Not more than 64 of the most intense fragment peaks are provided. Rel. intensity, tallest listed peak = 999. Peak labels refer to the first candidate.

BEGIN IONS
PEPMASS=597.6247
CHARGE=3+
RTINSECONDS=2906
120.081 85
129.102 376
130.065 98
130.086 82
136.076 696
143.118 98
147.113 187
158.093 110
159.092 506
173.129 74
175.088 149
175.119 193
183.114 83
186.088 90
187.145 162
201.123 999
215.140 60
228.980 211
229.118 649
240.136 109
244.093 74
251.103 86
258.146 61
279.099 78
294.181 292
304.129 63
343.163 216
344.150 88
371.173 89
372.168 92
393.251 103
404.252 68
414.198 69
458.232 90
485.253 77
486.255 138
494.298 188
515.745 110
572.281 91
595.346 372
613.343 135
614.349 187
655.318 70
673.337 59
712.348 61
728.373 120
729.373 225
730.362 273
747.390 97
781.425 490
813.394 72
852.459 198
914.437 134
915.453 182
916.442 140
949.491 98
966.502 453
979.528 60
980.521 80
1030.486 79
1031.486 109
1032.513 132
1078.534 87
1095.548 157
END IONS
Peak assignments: {"y1": 175.119, "y4": 572.281, "y5": 673.337, "y6": 730.362, "b2": 258.146, "b4": 486.255, "y1-NH3": 158.093, "y5-H2O": 655.318, "y6-H2O": 712.348, "y7-CH4SO": 813.394, "y8-CH4SO": 914.437, "b2-H2O": 240.136, "Y immonium": 136.076}
Proposed peptides:
  EKLDDLVTM[Oxidation]GTYYAR | high, 90%
Chemical formula: C78H123N19O27S
Calculated mass: 1789.8557 Da
Intensity explained: 19%
Cleavages seen: 6 of 14
Measured neutral mass: 1789.852 Da
Order not fixed by the main ion series: E1-K2, L3-D4, D5-M9, Y12-A14
Probable second peptide in the scan: VENAWTTVFK [z=2] - y1 147.113, b2 229.118, y2 294.181, b3 343.163, y3 393.251, b4 414.198, y4 494.298, y5 595.346, y6 781.425, y7 852.459, y8 966.502, y9 1095.548

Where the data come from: The sample: organism: Metallosphaera javensis; material: whole cells; treatment: none (host monoculture). The digestion used trypsin. These are HCD spectra acquired on Orbitrap Exploris 480.